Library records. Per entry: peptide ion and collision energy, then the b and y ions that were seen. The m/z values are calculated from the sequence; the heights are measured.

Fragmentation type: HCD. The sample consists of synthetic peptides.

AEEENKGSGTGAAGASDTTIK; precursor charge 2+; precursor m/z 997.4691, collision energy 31
147.1128	13	y1
201.0870	15	b2
330.1296	20	b3
462.2922	36	y4
711.3652	19	y16^2
758.3315	16	b7
768.3867	42	y17^2
792.4098	17	y8
832.9080	20	y18^2
863.4469	22	y9
991.5055	25	y11
1149.5746	26	y13
1202.5284	18	b13
1236.6067	18	y14
1293.6281	100	y15
1330.5869	18	b15
1421.7230	16	y16

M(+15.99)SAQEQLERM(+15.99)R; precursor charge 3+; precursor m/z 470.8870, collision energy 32
175.1190	16	y1
235.0747	28	b2
239.6314	2	y3^2
304.1527	7	y4^2
306.1118	8	b3
322.1544	2	y2
360.6947	12	y5^2
424.7240	33	y6^2
478.2555	3	y3
489.2453	95	y7^2
545.2533	43	b9^2
553.2746	98	y8^2
588.7932	100	y9^2
607.2980	3	y4
632.3091	81	y10^2

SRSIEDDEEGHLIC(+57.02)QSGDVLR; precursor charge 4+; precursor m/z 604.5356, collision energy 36
175.1190	30	y1
244.1404	5	b2
280.1635	3	y5^2
288.2030	17	y2
331.1725	6	b3
387.2714	49	y3
444.2565	24	b4
502.2984	22	y4
559.3198	72	y5
573.2991	20	b5
628.2629	100	b11^2
646.3519	58	y6
649.3377	3	y11^2
684.8049	54	b12^2
688.3260	22	b6
741.3470	26	b13^2
774.4105	12	y7
803.3530	30	b7
821.3623	5	b14^2
932.3956	7	b8
934.4411	9	y8
1047.5251	5	y9
1061.4382	9	b9
1118.4596	28	b10
1255.5186	5	b11

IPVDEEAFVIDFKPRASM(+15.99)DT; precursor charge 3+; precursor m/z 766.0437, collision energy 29
120.0655	8	y1
211.1441	36	b2
310.2125	7	b3
425.2395	7	b4
461.2266	7	y8^2
534.7607	29	y9^2
554.2820	4	b5
648.8163	13	y11^2
683.3246	5	b6
698.3505	9	y12^2
754.3618	14	b7
771.8847	12	y13^2
793.3509	100	y7
807.4033	17	y14^2
871.9246	15	y15^2
901.4302	16	b8
921.4459	15	y8
936.4459	19	y16^2
993.9593	95	y17^2
1000.4986	21	b9
1043.4935	62	y18^2
1068.5143	27	y9
1092.0199	38	y19^2
1183.5413	40	y10
1296.6252	28	y11
1395.6937	9	y12

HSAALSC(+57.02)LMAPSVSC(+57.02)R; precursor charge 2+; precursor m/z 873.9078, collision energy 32
175.1190	11	y1
225.0982	74	b2
296.1353	24	b3
335.1496	2	y2
367.1725	51	b4
422.1816	10	y3
454.2099	2	y8^2
480.2565	28	b5
521.2501	2	y4
567.2885	10	b6
608.2820	3	y5
705.3348	71	y6
727.3192	8	b7
776.3719	44	y7
840.4033	16	b8
907.4124	47	y8
971.4437	14	b9
1020.4965	27	y9
1042.4808	17	b10
1180.5271	39	y10
1267.5592	100	y11
1325.6340	2	b13
1380.6432	42	y12
1451.6803	39	y13
1522.7174	56	y14
1609.7495	40	y15